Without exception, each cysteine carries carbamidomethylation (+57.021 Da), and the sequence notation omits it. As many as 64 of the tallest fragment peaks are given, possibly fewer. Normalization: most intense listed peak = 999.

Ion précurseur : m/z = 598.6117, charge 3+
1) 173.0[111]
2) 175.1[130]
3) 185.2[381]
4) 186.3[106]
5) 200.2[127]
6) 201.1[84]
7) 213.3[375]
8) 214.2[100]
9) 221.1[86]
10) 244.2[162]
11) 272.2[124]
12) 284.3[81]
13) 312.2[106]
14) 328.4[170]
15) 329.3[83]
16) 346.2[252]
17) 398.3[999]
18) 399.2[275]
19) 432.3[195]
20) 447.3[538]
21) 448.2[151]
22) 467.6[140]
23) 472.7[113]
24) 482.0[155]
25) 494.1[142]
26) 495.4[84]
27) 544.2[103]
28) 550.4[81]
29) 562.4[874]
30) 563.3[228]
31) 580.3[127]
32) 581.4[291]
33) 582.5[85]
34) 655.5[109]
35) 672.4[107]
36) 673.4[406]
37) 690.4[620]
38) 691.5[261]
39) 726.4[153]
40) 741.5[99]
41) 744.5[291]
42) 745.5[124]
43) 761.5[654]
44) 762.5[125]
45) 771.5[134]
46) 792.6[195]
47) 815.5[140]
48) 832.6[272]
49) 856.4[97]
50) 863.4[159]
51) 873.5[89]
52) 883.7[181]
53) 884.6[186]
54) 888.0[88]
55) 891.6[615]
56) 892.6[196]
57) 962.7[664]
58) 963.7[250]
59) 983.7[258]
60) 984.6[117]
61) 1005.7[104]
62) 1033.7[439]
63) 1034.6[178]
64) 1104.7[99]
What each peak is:
562.4	y5
962.7	b9
761.5	y7
690.4	y6
891.6	b8
447.3	y4
1033.7	b10
673.4	y6-NH3
581.4	b6
744.5	b7
832.6	y8
691.5	y6 M+1
346.2	y3
963.7	b9 M+1
892.6	b8 M+1
1034.6	b10 M+1
482.0	b9 2+
726.4	b7-H2O
448.2	y4 M+1
175.1	y1
762.5	y7 M+1
745.5	b7 M+1
672.4	y6-H2O
1104.7	b11
873.5	b8-H2O
582.5	b6 M+1
Possible sequences:
1. AAVDHSYFAAAQDTGNR	high, 99%
Modifications: none
Formula: C76H112N24O27
Mass error: +0.2 ppm
Bonds covered: 10 of 16
Residues the ladder does not order: A1-S6, G15-N16

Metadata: Sample: Deinococcus radiodurans R1 = ATCC 13939 = DSM 20539. Protease for the digest: trypsin. Fragmentation: HCD. The fragment scans are low resolution (about ±0.5 m/z).